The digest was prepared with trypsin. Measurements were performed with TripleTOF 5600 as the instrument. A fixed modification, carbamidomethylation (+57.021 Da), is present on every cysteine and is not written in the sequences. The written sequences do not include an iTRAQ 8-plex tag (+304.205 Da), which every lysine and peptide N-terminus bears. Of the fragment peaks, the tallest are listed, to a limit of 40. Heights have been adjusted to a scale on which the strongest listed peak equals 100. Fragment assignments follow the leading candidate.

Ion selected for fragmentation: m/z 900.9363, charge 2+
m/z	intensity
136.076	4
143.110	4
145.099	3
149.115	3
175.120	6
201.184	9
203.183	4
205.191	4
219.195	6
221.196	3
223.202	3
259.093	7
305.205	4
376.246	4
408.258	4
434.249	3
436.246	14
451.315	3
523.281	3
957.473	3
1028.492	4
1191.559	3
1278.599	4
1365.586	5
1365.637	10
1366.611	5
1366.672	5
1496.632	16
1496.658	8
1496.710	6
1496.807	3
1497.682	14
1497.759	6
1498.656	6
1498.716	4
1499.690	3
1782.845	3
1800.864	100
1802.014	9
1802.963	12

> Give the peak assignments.
- 175.120: y1 +R
- 957.473: y7
- 1028.492: y8 +A
- 1191.559: y9 +Y
- 1278.599: y10 +S
- 1365.637: y11 +S
- 436.246: b1 +M
- 523.281: b2 +S
- 408.258: a1
- 1800.864: prec
- 136.076: Imm-Y

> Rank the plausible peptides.
MSSYAFFVQTCR
ID confidence: almost certain

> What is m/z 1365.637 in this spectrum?
That peak, m/z 1365.637, is y11: the last 11 residues (SSYAFFVQTCR), charge 1+.

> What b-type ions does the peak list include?
b1 and b2.

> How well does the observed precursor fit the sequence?
We calculate m/z 900.9394, so the error is -3.4 ppm.